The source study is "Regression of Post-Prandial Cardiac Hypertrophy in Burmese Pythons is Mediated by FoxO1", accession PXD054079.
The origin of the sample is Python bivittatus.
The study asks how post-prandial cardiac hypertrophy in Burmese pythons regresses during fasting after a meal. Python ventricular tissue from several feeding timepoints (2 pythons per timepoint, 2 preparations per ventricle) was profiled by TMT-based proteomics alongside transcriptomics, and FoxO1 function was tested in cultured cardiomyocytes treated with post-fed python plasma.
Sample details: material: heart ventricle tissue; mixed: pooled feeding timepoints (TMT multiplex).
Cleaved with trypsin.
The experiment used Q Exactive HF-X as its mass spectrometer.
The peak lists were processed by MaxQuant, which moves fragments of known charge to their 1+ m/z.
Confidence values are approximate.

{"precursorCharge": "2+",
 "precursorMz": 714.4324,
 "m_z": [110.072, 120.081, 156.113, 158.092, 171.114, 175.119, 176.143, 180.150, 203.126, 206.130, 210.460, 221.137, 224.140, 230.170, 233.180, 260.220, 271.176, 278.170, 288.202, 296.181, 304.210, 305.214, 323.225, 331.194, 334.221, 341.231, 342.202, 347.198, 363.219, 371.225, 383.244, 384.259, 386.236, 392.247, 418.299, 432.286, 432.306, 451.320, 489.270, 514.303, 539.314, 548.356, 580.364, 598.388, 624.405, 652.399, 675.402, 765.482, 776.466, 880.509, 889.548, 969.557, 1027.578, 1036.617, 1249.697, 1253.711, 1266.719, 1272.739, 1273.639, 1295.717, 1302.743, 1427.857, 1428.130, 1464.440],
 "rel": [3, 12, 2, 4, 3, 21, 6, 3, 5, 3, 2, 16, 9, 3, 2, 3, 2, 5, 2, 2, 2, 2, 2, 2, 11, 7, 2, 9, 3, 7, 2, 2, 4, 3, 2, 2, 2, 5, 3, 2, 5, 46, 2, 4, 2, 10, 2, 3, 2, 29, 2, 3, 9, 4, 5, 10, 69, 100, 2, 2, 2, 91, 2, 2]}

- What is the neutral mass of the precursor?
  Computed: 1426.850 Da. Method: (m/z − 1.00728) × 2.

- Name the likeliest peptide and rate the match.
  [TMTpro]-SFLLDFLLR
Confidence: 99%

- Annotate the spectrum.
  175.12 y1, 288.20 y2, 548.36 y4, 776.47 y6, 889.55 y7, 1036.62 y8, 392.25 b1, 539.31 b2, 652.40 b3, 765.48 b4, 880.51 b5, 1027.58 b6, 158.09 y1-NH3, 271.18 y2-NH3, 384.26 y3-NH3, 624.41 a3, 1427.86 prec, 342.20 LLD internal, 489.27 FLLD internal, 120.08 imm F, 305.21 intact tag

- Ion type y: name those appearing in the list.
  y1, y2, y4, y6, y7 and y8.

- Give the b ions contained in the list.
  b1, b2, b3, b4, b5 and b6.

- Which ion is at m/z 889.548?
  The ion at m/z 889.548 is y7, corresponding to the last 7 residues (LLDFLLR), charge 1+.

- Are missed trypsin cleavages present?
  No missed cleavages.